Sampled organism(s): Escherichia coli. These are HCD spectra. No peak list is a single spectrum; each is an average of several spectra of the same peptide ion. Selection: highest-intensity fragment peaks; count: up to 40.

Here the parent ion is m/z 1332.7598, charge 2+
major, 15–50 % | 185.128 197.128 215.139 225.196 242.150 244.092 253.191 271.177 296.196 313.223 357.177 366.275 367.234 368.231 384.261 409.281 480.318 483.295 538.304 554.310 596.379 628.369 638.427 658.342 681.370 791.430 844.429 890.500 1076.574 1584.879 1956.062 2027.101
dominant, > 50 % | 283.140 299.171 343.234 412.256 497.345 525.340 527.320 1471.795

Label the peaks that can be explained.
y3 at 343.234; y5 at 527.320; y6 at 628.369; y7 at 791.430; y8 at 890.500; y9 at 1076.574; y13 at 1471.795; y14 at 1584.879; y18 at 1956.062; y19 at 2027.101; b2 at 185.128; b5 at 412.256; b6 at 525.340; b7 at 638.427; a5 at 384.261; a6 at 497.345; internal-PV at 197.128; internal-QI at 242.150; internal-PGQ at 283.140; internal-GQI at 299.171; internal-VLPG at 367.234; internal-PGQIWV at 681.370

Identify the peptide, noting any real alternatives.
AILGGLIASGQVLPGQIWVYTPSPVK
Estimated confidence: 0.99

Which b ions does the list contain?
b2, b5, b6 and b7.

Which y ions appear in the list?
y3, y5, y6, y7, y8, y9, y13, y14, y18 and y19.

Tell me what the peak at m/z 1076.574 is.
m/z: 1076.574 | Ion: y9 | Description: the last 9 residues (WVYTPSPVK), charge 1+